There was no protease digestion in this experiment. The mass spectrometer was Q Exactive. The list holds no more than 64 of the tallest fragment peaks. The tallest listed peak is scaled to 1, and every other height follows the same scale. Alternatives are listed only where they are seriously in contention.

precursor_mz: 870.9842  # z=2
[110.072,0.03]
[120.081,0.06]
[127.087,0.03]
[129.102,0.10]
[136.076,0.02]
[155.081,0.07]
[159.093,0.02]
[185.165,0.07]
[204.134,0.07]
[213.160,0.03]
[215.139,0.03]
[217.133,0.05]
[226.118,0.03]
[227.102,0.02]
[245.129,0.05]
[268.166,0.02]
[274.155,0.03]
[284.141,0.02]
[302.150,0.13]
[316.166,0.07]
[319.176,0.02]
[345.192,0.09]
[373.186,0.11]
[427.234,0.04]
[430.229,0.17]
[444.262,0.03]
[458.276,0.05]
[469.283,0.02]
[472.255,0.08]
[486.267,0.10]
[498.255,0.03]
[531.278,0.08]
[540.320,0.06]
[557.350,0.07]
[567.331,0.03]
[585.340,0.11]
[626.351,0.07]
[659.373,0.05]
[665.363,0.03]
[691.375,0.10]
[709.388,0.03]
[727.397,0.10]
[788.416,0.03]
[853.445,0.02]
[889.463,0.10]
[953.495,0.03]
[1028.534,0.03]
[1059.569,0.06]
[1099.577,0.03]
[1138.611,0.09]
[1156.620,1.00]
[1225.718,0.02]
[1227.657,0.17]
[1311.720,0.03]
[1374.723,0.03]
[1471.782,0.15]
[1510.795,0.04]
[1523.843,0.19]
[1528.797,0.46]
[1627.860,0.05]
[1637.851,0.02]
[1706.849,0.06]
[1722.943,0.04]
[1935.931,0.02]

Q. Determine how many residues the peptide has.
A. The peptide has 17 residues.

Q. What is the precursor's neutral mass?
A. It is 1739.954 Da, since (m/z − 1.00728) × 2 gives that value.

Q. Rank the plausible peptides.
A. LVGPFAPGITEKTPEGK
How sure: confident
Close rivals: none

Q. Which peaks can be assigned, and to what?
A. {"F immonium": 120.081, "GP-CO internal": 127.087, "y1-H2O": 129.102, "GP internal": 155.081, "a2": 185.165, "y2": 204.134, "b2": 213.160, "IT internal": 215.139, "PF-CO internal": 217.133, "APG internal": 226.118, "PE internal": 227.102, "PF internal": 245.129, "PGI internal": 268.166, "GPF internal": 302.150, "PFA internal": 316.166, "GPFA internal": 373.186, "y4": 430.229, "PGITE internal": 498.255, "y5": 531.278, "b6-H2O": 567.331, "b6": 585.340, "PGITEK internal": 626.351, "y6": 659.373, "y7": 788.416, "y8": 889.463, "y10": 1059.569, "y11-H2O": 1138.611, "y11": 1156.620, "y12": 1227.657, "b13": 1311.720, "y13": 1374.723, "y14": 1471.782, "y15-H2O": 1510.795, "y15": 1528.797, "y16": 1627.860}

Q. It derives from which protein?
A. Perilipin-3 (Plin3, Q9DBG5), residues 421 to 437.

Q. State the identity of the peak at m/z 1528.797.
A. At m/z 1528.797 the ion is y15, which denotes the last 15 residues (GPFAPGITEKTPEGK), charge 1+.

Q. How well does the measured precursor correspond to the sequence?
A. Against the calculated m/z of 870.9802, the error is +4.6 ppm.

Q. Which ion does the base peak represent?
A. The ion at m/z 1156.620 is y11, corresponding to the last 11 residues (PGITEKTPEGK), charge 1+.